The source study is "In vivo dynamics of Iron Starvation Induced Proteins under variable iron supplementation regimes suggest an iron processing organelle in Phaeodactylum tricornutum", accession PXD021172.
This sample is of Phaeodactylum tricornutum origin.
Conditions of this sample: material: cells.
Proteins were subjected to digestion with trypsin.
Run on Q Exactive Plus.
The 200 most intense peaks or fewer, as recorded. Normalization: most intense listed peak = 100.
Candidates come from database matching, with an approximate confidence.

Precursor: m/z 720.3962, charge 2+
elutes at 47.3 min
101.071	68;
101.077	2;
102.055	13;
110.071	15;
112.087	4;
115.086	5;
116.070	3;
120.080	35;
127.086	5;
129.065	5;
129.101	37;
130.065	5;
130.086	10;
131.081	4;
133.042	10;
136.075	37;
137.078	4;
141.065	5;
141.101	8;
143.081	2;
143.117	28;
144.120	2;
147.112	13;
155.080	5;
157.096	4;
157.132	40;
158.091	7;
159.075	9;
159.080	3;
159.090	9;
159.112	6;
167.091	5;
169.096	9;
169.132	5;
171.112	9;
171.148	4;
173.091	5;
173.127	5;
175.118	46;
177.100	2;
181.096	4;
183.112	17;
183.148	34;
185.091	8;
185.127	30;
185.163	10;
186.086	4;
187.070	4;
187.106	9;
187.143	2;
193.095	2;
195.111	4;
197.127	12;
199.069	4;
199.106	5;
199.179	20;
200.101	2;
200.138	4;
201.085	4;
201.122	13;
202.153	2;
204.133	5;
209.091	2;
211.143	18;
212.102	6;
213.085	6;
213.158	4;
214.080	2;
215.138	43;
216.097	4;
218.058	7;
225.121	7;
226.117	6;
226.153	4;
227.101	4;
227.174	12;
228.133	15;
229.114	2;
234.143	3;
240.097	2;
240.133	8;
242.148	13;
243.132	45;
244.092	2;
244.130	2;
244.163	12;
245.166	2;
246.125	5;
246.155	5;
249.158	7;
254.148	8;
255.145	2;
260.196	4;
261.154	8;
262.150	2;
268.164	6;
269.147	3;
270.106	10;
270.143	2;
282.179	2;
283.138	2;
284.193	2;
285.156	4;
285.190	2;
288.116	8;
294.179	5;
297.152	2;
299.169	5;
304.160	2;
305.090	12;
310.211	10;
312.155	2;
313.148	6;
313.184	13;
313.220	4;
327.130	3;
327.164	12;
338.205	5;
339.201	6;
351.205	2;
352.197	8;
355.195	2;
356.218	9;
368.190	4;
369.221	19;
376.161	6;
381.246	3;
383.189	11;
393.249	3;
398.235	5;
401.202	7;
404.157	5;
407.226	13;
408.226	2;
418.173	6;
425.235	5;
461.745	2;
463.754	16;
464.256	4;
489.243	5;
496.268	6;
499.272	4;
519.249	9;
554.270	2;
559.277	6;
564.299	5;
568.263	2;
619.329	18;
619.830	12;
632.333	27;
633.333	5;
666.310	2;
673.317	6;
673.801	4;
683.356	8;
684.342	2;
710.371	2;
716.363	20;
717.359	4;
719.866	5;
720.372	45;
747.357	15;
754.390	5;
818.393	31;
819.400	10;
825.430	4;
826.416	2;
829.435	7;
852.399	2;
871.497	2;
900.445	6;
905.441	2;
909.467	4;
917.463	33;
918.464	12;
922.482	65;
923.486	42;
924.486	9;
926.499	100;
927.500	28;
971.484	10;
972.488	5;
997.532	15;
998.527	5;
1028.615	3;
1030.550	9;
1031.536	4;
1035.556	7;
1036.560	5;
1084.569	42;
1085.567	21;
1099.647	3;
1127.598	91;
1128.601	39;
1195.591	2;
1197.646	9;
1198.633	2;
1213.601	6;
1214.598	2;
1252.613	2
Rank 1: ALQPIVADISQER
Certainty: high
Alternative assignments: none found
Formula: C62H106N18O21
Theoretical neutral mass: 1438.7780 Da
Error: -0.1 ppm
Intensity explained: 27%
Backbone bonds with an ion: 10 of 12
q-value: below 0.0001
Protein: YbaK/aminoacyl-tRNA synthetase-associated domain-containing protein (PTTT1_LOCUS49596, A0A8J9X837)
Location: 225-237
Organism: Phaeodactylum tricornutum
Measured neutral mass: 1438.778 Da
Matched peaks: Imm-Q at 101.071, Imm-E at 102.055, Imm-R-NH3 at 112.087, a2 at 157.132, y1-NH3 at 158.091, y1 at 175.118, b2 at 185.127, int IVA at 284.193, a3 at 285.190, y2 at 304.160, int PIV at 310.211, b3 at 313.184, int LQP at 339.201, int PIVA at 381.246, y4 at 519.249, y10++ at 564.299, y11-H2O++ at 619.329, y11-H2O++ isotope at 619.830, y5 at 632.333, y5 isotope at 633.333, y6 at 747.357, y7 at 818.393, y7 isotope at 819.400, y8 at 917.463, y8 isotope at 918.464, y9 at 1030.550, y10 at 1127.598, y10 isotope at 1128.601